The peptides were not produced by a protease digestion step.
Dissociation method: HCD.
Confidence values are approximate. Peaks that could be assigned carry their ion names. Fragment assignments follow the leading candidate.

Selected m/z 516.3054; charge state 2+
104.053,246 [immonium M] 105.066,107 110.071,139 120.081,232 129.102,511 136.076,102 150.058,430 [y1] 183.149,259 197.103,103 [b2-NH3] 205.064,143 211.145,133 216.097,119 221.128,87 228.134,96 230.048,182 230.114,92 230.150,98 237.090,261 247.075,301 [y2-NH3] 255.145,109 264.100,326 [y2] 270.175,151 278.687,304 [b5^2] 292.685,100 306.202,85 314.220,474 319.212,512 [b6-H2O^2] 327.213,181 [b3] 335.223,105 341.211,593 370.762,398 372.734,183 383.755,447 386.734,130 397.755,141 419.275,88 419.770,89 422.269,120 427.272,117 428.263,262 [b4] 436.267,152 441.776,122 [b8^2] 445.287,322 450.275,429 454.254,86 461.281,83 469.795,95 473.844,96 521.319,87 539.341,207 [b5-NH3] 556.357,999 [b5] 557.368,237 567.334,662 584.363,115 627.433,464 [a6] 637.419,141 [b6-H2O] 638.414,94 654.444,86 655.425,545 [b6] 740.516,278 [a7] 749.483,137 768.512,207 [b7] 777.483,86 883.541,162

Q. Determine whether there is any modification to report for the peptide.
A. Modifications to report: none.

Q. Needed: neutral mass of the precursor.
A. M = (m/z − 1.00728) × 2 = 1030.596 Da.

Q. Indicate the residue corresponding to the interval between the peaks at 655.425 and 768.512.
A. A residue mass of 113.084, that of leucine or isoleucine (L/I), matches the observed gap of 113.087.

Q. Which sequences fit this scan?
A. GRITKVLNM
Estimated probability: 0.99

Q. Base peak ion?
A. The ion b5 accounts for m/z 556.357: the first 5 residues (GRITK), charge 1+.